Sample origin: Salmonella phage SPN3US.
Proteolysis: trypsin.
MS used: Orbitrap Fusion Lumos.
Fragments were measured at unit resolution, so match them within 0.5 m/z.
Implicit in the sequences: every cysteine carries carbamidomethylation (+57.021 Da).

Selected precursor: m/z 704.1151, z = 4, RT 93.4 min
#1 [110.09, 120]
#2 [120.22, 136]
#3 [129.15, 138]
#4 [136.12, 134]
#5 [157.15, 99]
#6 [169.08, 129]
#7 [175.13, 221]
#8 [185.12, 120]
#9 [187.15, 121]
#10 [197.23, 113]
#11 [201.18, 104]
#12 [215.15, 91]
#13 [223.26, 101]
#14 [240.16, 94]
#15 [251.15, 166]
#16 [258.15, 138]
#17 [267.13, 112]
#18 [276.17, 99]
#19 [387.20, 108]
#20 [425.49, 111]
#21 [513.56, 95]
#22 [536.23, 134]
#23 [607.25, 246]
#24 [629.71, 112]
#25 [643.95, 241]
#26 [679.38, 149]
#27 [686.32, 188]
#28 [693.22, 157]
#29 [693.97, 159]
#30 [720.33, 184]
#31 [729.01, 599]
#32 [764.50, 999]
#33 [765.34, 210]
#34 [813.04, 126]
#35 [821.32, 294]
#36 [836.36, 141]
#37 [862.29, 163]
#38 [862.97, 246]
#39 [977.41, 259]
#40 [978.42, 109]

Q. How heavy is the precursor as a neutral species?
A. 2812.431 Da, calculated as (m/z − 1.00728) × 4.

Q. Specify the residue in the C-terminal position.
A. It is lysine (K).

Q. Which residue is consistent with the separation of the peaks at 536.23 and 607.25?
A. The interval measures 71.02 and matches alanine (A), residue mass 71.04.

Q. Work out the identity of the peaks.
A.
y2	276.17
y4	536.23
y5	607.25
y6	720.33
y7	821.32
y9	977.41
y13^2	679.38
b2	251.15
b12^2	729.01
b14^2	813.04
b15^2	862.29
y2-H2O	258.15
y3-H2O	387.20
y12^2 or b10^2	643.95
y15^2 or b13^2	764.50
immonium H	110.09
immonium Y	136.12
y9 13C	978.42

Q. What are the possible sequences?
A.
  HLEFFNTHPYVAAPVLGVTLAMEEK [0.99]